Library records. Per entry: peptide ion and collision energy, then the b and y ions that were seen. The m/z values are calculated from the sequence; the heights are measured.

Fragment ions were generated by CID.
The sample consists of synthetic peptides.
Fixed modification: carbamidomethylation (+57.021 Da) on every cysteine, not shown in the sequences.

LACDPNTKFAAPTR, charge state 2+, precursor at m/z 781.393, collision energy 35
276.167 12 y2+
345.159 5 b3+
373.219 24 y3+
444.257 19 y4+
460.186 15 b4+
503.277 2 y9++
515.294 25 y5+
551.804 83 y10++
557.239 2 b5+
609.317 6 y11++
643.814 1 b12++
662.362 50 y6+
671.282 3 b6+
689.333 50 y12++
724.851 25 y13++
772.329 31 b7+
790.457 13 y7+
891.505 10 y8+
900.424 6 b8+
1005.548 8 y9+
1047.493 6 b9+
1102.600 100 y10+
1118.530 8 b10+
1189.567 18 b11+
1217.627 14 y11+
1377.658 5 y12+
1387.667 2 b13+

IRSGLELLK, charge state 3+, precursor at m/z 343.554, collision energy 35
130.602 9 y2++
147.113 25 y1+
187.144 11 y3++
207.627 4 b4++
251.665 11 y4++
260.197 25 y2+
264.169 55 b5++
270.192 11 b2+
308.207 8 y5++
328.690 74 b6++
373.281 100 y3+
380.234 13 y7++
385.232 23 b7++
414.246 32 b4+
441.774 8 b8++
458.285 19 y8++
502.324 79 y4+
527.330 43 b5+
656.373 15 b6+

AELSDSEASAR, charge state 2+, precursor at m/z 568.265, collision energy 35
175.119 2 y1+
201.087 34 b2+
246.156 7 y2+
314.171 20 b3+
333.188 20 y3+
401.203 13 b4+
404.225 25 y4+
411.683 2 y8++
468.225 62 y9++
516.230 16 b5+
532.746 6 y10++
533.268 17 y5+
603.262 6 b6+
620.300 33 y6+
732.305 11 b7+
735.327 44 y7+
803.342 13 b8+
822.359 100 y8+
890.374 6 b9+
935.443 74 y9+
961.411 3 b10+

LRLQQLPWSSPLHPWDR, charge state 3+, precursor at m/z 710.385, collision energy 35
256.171 4 b4++
270.192 2 b2+
287.143 3 y4++
290.146 1 y2+
320.200 4 b5++
355.672 10 y5++
376.742 4 b6++
383.277 2 b3+
412.214 2 y6++
425.269 5 b7++
460.741 23 y7++
476.225 4 y3+
504.257 17 y8++
511.335 5 b4+
518.309 10 b8++
547.773 7 y9++
561.825 4 b9++
573.278 100 y4+
605.341 5 b10++
639.394 21 b5+
640.812 8 y10++
653.867 7 b11++
689.339 44 y11++
745.881 5 y12++
752.478 65 b6+
778.938 59 b13++
809.910 3 y13++
823.421 10 y6+
827.465 5 b14++
849.531 3 b7+
873.939 2 y14++
920.474 60 y7+
930.481 5 y15++
978.018 45 b16++
1007.506 20 y8+
1008.532 9 y16++
1035.610 15 b8+
1094.538 21 y9+
1122.642 9 b9+
1209.674 20 b10+
1280.617 5 y10+
1377.670 8 y11+
1419.811 11 b12+

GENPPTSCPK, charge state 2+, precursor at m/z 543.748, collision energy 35
187.071 5 b2+
244.166 3 y2+
301.114 18 b3+
345.168 2 y6++
393.694 33 y7++
398.167 4 b4+
404.196 3 y3+
450.716 100 y8++
491.228 2 y4+
515.237 1 y9++
596.267 2 b6+
683.299 2 b7+
689.329 12 y6+
786.381 83 y7+
843.330 3 b8+
900.424 6 y8+

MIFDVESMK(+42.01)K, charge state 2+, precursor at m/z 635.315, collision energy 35
245.132 21 b2+
317.218 13 y2+
392.200 8 b3+
448.259 9 y3+
507.227 13 b4+
513.252 23 y8++
535.291 33 y4+
562.262 2 b9++
569.794 6 y9++
606.296 48 b5+
664.333 50 y5+
735.338 16 b6+
763.402 18 y6+
822.370 6 b7+
878.429 31 y7+
953.411 8 b8+
1025.497 100 y8+
1123.516 16 b9+
1138.581 3 y9+

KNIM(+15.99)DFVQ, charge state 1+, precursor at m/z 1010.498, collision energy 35
356.229 2 b3+
503.265 4 b4+
618.292 26 b5+
655.276 3 y5+
765.360 26 b6+
768.360 2 y6+
864.428 100 b7+
882.403 4 y7+

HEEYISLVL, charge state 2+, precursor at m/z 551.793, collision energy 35
231.170 3 y2+
431.286 1 y4+
436.711 12 b7++
486.245 100 b8++
672.299 3 b5+
759.331 1 b6+
872.415 15 b7+
971.483 3 b8+

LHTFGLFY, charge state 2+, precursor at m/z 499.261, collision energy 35
182.081 48 y1+
251.150 2 b2+
329.150 45 y2+
352.198 4 b3+
408.724 23 b7++
442.234 2 y3+
442.719 2 y7++
556.288 2 b5+
646.324 3 y5+
669.372 50 b6+
747.371 2 y6+
816.440 100 b7+

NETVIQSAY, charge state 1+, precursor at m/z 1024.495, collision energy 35
340.150 1 y3+
444.209 9 b4+
468.209 15 y4+
557.293 18 b5+
581.293 22 y5+
680.361 9 y6+
685.352 21 b6+
772.384 25 b7+
781.409 6 y7+
843.421 100 b8+
910.452 1 y8+